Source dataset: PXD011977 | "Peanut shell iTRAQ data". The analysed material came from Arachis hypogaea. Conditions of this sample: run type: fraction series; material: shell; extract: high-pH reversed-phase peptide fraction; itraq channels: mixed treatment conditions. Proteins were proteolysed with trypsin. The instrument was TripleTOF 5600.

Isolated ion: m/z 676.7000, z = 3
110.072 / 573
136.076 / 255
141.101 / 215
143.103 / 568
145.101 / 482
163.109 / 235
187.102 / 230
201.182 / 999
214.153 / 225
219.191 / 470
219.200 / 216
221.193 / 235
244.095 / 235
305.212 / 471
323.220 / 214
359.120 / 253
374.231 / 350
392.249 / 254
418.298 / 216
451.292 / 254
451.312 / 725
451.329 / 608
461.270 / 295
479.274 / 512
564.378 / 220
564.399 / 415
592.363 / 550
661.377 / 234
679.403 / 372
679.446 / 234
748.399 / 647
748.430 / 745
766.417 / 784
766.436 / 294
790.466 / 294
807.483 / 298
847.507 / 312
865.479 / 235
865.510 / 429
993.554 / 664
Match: (itraq8)-SSLSSVQIDQDLK(itraq8)
Posterior probability: 0.99
Precursor error: -28.5 ppm
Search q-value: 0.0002
Observed mass: 2027.078 Da
Labelled peaks:
766.417 b(5)
451.312 y(1)
993.554 b(7)
748.399 b(5)-H2O
592.363 b(3)
479.274 b(2)
305.212 tag ion
564.399 y(2)
679.403 b(4)
847.507 b(6)-H2O
807.483 y(4)
461.270 b(2)-H2O
766.436 y(11)-H2O 2+
790.466 y(4)-NH3
451.292 a(2)
392.249 b(1)
359.120 internal DQD
244.095 internal DQ
865.479 b(6)
679.446 y(3)
661.377 b(4)-H2O
564.378 a(3)